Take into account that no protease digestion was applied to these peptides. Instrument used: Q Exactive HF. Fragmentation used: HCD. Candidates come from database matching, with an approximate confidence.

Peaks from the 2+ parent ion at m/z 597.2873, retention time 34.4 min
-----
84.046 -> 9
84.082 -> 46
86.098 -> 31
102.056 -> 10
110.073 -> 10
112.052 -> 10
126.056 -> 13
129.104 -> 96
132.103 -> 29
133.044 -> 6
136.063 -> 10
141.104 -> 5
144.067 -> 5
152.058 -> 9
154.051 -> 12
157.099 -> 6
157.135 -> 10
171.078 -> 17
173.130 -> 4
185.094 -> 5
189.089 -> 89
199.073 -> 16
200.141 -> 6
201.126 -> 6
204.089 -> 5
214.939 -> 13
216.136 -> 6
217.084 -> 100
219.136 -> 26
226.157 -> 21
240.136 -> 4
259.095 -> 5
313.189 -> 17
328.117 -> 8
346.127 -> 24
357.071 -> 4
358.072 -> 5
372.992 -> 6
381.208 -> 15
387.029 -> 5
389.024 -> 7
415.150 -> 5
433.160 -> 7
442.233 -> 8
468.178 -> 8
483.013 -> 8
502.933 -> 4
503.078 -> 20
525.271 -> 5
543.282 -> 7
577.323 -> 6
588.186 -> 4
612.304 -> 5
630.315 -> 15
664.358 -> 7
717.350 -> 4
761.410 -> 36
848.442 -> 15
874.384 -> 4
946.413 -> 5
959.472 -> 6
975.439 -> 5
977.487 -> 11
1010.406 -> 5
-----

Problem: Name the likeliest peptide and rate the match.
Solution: SEESPSKETSL - near certain, 99%

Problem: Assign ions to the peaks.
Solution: E-H2O immonium = 84.046; K-NH3 immonium = 84.082; L/I immonium = 86.098; E immonium = 102.056; y1 = 132.103; int. SP-CO = 157.099; int. SP = 185.094; a2 = 189.089; b2-H2O = 199.073; y2-H2O = 201.126; int. SK = 216.136; b2 = 217.084; y2 = 219.136; int. EE = 259.095; int. PSK = 313.189; b3-H2O = 328.117; b3 = 346.127; y7^2 = 381.208; b4-H2O = 415.150; b4 = 433.160; int. PSKE = 442.233; int. PSKET = 543.282; y5 = 577.323; int. PSKETS = 630.315; y6 = 664.358; y7 = 761.410; y8 = 848.442; b8 = 874.384; y9-H2O = 959.472; b9 = 975.439; y9 = 977.487

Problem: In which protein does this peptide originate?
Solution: Microtubule-associated protein 1A (MAP1A, P78559), residues 1200 to 1210.